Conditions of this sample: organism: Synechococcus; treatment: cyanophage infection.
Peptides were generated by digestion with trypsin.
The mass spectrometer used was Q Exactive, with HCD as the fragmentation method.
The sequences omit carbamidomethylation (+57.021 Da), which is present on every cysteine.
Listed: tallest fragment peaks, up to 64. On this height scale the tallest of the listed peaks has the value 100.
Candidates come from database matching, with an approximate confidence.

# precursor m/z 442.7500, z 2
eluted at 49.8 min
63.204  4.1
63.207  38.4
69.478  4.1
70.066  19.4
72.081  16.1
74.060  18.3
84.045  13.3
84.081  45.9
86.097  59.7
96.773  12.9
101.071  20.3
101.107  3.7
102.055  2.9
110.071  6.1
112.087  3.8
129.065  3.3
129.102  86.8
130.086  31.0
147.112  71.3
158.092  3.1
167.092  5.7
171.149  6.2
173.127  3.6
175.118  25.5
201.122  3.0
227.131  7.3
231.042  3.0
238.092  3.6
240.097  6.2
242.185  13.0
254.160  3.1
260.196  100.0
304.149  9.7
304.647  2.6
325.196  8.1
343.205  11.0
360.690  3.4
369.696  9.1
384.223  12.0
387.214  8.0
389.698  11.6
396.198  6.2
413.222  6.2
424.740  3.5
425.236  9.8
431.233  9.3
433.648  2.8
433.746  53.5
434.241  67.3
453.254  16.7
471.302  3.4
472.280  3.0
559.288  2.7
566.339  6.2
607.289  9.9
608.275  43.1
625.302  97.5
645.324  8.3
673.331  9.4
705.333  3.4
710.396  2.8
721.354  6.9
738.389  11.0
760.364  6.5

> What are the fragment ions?
y(1) +K	147.11
y(2) +L	260.20
y(4) +PD	472.28
b(3) +QQR	413.22
b(5) +PD	625.30
b(6) +L	738.39
b(6)^2	369.70
y(1)-H2O	129.10
y(1)-NH3	130.09
y(2)-H2O	242.19
b(2)-NH3	240.10
b(3)-NH3	396.20
b(5)-H2O	607.29
b(5)-NH3	608.28
b(5)-H2O^2	304.15
b(5)-NH3^2	304.65
b(6)-NH3	721.35
b(6)-H2O^2	360.69
a(1)	101.07
a(6)	710.40
parent-H2O^2	433.75
parent-NH3^2	434.24
internal-RP	254.16
imm(P)	70.07
imm(Q-NH3)	84.05
imm(K-NH3)	84.08
imm(L/I)	86.10
imm(K)	101.11
imm(R-NH3)	112.09

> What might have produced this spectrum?
QQRPDLK, probable, 90%

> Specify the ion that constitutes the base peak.
Identity of m/z 260.196: y(2) - the last 2 residues (LK), charge 1+.

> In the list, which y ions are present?
y1, y2 and y4.

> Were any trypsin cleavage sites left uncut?
No missed sites.